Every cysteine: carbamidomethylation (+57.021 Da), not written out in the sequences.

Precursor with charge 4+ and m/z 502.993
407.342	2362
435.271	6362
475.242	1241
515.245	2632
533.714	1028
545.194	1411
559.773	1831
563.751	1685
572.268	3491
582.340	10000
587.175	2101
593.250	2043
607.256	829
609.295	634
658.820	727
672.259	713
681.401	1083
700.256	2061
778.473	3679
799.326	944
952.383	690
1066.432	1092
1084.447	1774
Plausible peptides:
* EGNFDLVGNNFPVFFIR + an aluminium ion in place of three protons (+23.958 Da) (site open) | 90%
Interpreted peaks:
- 435.271: y3
- 582.340: y4
- 681.401: y5
- 778.473: y6
- 587.175: b5
- 700.256: b6
- 799.326: b7
- 1084.447: b10
- 952.383: b9-H2O
- 1066.432: b10-H2O
- 672.259: a6

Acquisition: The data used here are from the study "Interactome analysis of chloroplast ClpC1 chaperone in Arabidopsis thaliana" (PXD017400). organism=Arabidopsis thaliana. The sample: material: rosette leaf, StrepTactin affinity eluate. The digest was prepared with trypsin. These spectra were measured on Q Exactive.